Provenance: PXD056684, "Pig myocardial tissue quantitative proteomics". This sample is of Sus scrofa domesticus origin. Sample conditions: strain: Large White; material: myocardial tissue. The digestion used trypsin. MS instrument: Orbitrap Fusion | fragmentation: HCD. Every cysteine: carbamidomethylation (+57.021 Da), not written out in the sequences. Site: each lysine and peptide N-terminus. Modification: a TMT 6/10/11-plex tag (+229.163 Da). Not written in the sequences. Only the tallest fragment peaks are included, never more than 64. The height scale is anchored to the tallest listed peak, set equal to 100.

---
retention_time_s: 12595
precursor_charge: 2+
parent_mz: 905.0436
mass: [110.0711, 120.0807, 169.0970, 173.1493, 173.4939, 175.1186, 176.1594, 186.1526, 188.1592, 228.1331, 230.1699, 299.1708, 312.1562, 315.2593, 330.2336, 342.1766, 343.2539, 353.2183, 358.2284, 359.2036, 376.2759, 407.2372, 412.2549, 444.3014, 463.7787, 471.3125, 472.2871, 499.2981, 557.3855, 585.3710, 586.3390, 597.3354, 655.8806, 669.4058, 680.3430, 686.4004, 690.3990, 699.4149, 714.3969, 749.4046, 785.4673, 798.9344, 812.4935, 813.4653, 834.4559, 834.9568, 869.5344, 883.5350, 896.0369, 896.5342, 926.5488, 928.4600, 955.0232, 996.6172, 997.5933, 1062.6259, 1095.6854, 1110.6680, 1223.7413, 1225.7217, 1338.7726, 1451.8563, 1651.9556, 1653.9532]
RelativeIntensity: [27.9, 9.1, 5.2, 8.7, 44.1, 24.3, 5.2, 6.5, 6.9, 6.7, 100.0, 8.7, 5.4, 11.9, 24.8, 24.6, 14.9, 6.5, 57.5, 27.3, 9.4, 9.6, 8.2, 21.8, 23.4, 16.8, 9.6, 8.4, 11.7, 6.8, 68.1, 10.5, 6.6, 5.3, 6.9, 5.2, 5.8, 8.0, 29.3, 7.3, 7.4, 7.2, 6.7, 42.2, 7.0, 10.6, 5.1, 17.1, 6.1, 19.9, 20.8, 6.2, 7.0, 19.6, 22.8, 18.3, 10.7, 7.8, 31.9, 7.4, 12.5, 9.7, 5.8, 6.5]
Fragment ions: 175.1186 -> y1+ +R | 359.2036 -> y3+ +PS | 472.2871 -> y4+ +L | 585.3710 -> y5+ +L | 699.4149 -> y6+ +N | 812.4935 -> y7+ +I | 883.5350 -> y8+ +A | 996.6172 -> y9+ +I | 1095.6854 -> y10+ +V | 1223.7413 -> y11+ +Q | 1338.7726 -> y12+ +D | 1451.8563 -> y13+ +L | 358.2284 -> b1+ +Q | 471.3125 -> b2+ +L | 586.3390 -> b3+ +D | 714.3969 -> b4+ +Q | 813.4653 -> b5+ +V | 926.5488 -> b6+ +I | 997.5933 -> b7+ +A | 1110.6680 -> b8+ +I | 342.1766 -> y3-NH3+ | 330.2336 -> a1+ | 686.4004 -> a4+ | 785.4673 -> a5+ | 896.0369 -> prec-H2O++ | 896.5342 -> prec-NH3++ | 228.1331 -> QV internal | 299.1708 -> AIN internal | 412.2549 -> QVIA internal | 230.1699 -> cleaved tag
Proposed sequence: QLDQVIAINLLPSR
P(correct): 99%
PTMs: only the fixed ones | Molecular formula: C78[13C]4H142N21[15N]O23 | Calculated mass: 1808.0723 Da | Precursor mass error: +0.2 ppm